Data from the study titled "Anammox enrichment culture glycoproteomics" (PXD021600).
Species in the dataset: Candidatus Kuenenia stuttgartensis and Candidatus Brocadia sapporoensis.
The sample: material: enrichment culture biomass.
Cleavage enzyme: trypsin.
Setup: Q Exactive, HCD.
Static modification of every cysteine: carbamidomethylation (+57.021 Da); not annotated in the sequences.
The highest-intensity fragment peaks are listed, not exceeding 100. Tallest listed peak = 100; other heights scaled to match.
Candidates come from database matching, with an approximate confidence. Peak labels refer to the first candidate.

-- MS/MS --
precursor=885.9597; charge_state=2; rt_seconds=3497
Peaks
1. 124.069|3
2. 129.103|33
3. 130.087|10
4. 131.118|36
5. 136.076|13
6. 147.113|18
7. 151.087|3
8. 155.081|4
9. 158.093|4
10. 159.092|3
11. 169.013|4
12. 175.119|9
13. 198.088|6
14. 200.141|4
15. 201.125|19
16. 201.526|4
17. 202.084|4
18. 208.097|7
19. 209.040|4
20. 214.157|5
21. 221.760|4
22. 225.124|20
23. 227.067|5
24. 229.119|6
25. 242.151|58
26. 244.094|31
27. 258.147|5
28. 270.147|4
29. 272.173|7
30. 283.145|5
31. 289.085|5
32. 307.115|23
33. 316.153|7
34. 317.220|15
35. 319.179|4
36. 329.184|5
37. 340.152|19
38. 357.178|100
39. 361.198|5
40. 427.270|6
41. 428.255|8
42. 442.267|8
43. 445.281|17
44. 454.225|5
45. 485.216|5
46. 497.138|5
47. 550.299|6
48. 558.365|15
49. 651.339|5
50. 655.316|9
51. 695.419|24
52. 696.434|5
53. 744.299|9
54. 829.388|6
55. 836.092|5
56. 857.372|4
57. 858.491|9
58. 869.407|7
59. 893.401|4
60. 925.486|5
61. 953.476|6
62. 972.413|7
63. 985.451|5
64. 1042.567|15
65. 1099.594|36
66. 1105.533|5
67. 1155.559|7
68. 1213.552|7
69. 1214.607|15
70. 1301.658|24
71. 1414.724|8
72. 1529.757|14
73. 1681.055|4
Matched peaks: y1 +K 147.113, y3 +GL 317.220, y4 +Q 445.281, y5 +I 558.365, y6 +H 695.419, y7 +Y 858.491, y9 +PS 1042.567, y10 +G 1099.594, y10^2+ 550.299, y11 +D 1214.607, y12 +S 1301.658, y12^2+ 651.339, y13 +I 1414.724, y14 +D 1529.757, b2 +LQ 242.151, b3 +D 357.178, b11 1213.552, y1-18 129.103, y1-17 130.087, y4-18 427.270, y4-17 428.255, b2-17 225.124, b3-17 340.152, b12-17^2+ 655.316, a2 214.157, a3 329.184, GP internal 155.081, IS internal 201.125, DI internal 229.119, QD internal 244.094, DIS internal 316.153, PSYH internal 485.216, Imm-Y 136.076
Proposed sequence: LQDISDGPSYHIQGLK
Probability correct: 99%
Competing matches: none
Modified residues: none
Precursor error: +5.7 ppm
Share of listed intensity explained: 70%
Protein: Nitrite oxidoreductase subunit A (narG, Q1PZD8)
Organism: Kuenenia stuttgartiensis